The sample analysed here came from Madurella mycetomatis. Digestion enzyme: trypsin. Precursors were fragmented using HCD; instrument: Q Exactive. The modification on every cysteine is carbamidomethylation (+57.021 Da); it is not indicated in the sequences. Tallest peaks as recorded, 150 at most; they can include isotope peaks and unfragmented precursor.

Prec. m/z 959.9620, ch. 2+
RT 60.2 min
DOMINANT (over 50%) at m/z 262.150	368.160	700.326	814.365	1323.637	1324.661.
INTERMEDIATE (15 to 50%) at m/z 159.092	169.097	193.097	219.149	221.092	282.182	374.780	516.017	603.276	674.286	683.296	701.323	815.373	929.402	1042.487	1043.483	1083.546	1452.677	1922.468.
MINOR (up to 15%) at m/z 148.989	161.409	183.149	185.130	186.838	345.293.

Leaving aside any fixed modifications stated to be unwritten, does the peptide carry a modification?
Negative.

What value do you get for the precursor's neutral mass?
1917.909 Da, obtained as 2 × (m/z − 1.00728).

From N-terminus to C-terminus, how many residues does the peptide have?
Residue count: 17.

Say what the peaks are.
y2 +SR (262.15); y5 +PED (603.28); y6 +P (700.33); y7 +N (814.37); y8 +D (929.40); y9 +I (1042.49); y12 +PAI (1323.64); y13 +E (1452.68); b2 +GY (221.09); b3 +F (368.16); y6-NH3 (683.30); a2 (193.10); int PA (169.10); int AI (185.13); int PAI (282.18); y6 M+1 (701.32); y7 M+1 (815.37); y9 M+1 (1043.48)

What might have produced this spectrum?
GYFVEPAIIDNPPEDSR
Confidence: 0.99

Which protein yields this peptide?
aldehyde dehydrogenase (NAD(+)) (MMYC01_210320, A0A175VQ73), residues 356 to 372.

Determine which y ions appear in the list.
y2, y5, y6, y7, y8, y9, y12 and y13.

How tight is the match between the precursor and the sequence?
Theoretical m/z 959.9627; mass error -0.7 ppm.